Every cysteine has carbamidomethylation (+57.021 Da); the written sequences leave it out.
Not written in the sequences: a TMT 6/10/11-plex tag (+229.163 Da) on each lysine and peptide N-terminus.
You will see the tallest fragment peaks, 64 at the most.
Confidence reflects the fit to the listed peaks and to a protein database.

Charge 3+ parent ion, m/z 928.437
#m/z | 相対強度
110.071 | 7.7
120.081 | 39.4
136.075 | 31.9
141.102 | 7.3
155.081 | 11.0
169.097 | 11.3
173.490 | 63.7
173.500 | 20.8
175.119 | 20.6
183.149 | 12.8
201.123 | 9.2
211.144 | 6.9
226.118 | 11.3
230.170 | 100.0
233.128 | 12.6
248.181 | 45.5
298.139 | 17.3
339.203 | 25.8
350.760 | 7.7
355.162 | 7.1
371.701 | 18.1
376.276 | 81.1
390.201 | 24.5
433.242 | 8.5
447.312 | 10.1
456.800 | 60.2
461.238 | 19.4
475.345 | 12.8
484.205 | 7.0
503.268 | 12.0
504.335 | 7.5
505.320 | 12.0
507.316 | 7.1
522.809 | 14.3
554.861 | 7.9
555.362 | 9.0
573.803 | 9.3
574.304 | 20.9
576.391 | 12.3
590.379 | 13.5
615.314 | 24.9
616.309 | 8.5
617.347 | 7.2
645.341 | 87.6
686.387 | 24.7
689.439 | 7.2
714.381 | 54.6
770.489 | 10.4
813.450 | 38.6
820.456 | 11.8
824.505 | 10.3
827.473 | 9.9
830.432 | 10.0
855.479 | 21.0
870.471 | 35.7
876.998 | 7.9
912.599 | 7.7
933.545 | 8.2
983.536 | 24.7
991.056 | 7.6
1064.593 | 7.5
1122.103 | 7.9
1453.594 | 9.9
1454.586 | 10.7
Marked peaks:
immonium F 120.081
immonium Y 136.075
y1 175.119
cleaved tag 230.170
internal PLQ 339.203
internal DAAP 355.162
b3 503.268
b4 574.304
a5 617.347
b5 645.341
internal PLQYLA 686.387
b7 855.479
b8 983.536
y12 1453.594
y12 isotope 1454.586
Proposed peptides:
1. ASDAAPLQYLAPYSGCSMGEYFR - 0.90
Molecular formula: C121[13C]4H184N29[15N]O38S2; Monoisotopic mass: 2782.2934 Da; Matched intensity: 34%; Backbone bonds with an ion: 7 of 22; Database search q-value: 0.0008; Observed mass: 2782.289 Da; Cleavage: one end was not made by the enzyme

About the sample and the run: organism=Sus scrofa domesticus. The sample: strain: Large White; material: myocardial tissue. The protease here was trypsin. Instrument: Orbitrap Fusion; fragmentation: HCD.